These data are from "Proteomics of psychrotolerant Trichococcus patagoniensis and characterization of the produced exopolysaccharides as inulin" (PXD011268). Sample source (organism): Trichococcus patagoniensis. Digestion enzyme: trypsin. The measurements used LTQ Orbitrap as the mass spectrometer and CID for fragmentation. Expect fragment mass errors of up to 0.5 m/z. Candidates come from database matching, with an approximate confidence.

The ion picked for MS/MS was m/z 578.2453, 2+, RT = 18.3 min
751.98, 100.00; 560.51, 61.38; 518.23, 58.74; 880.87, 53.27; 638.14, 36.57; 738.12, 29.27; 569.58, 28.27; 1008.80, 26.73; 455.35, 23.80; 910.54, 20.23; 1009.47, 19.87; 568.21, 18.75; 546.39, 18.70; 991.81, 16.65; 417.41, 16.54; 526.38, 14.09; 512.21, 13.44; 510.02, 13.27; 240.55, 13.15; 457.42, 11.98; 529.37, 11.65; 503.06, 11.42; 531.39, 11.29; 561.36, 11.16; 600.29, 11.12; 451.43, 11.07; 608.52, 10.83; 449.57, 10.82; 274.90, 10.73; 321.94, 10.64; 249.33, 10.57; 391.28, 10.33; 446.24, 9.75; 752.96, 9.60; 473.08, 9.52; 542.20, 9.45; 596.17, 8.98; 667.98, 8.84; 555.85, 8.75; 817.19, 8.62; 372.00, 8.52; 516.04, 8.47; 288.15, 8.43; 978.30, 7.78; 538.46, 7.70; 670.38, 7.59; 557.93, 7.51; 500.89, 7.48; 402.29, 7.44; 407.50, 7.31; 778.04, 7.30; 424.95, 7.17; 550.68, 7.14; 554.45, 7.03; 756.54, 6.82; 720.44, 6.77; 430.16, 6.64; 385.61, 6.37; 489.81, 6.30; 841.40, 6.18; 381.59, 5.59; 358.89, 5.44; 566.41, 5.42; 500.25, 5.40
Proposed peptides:
1. M[Oxidation]M[Oxidation]PFVNEQQ, probability 0.90
Modifications: oxidation on M1 and oxidation on M2; Share of listed intensity explained: 26%; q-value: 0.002; Protein match: Ketol-acid reductoisomerase (NADP(+)) (ilvC, A0A2T5IKW6); Location: 323-331
Labelled peaks: b6 = 751.98, y4 = 518.23, b5 = 638.14, b8 = 1009.47, y5-NH3 = 600.29, y2 = 274.90, b6 isotope = 752.96, y4-H2O = 500.25